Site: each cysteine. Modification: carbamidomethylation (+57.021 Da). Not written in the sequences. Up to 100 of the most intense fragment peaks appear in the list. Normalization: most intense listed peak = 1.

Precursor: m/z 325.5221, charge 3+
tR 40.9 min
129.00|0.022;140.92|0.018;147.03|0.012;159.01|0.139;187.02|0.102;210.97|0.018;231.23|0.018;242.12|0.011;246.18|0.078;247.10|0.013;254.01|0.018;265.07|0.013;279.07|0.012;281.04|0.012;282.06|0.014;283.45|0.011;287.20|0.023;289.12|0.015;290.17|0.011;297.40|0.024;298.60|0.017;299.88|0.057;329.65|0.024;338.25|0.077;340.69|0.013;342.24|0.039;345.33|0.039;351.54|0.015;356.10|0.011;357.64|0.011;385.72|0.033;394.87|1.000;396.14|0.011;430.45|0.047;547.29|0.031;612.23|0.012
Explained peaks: 246.18 = y2+ +VK, 345.33 = y3+ +V, 547.29 = y5+ +SD, 338.25 = y6++ +K, 394.87 = y7++ +L, 430.45 = y8++ +A, 287.20 = y8+++, 187.02 = b2+ +DA, 129.00 = y1-H2O+, 385.72 = y7-H2O++, 159.01 = a2+
Best match: DALKSDVVK [very high]
Modified residues: none | Molecular formula: C42H75N11O15 | Theoretical neutral mass: 973.5444 Da | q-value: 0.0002 | Organism: Schizosaccharomyces pombe | Observed mass: 973.544 Da | Residues whose order the peaks leave open: S5-D6, V8-K9

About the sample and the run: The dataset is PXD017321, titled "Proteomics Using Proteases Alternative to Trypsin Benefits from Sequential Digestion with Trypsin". The sample originates from Schizosaccharomyces pombe OY26. The sample: strain: oy26; material: whole cell lysate; extract: in-gel digest with AspN. Protein digestion was performed with Asp-N. MS/MS on LTQ Orbitrap Elite, fragmentation by CID. Fragment tolerance: 0.5 m/z.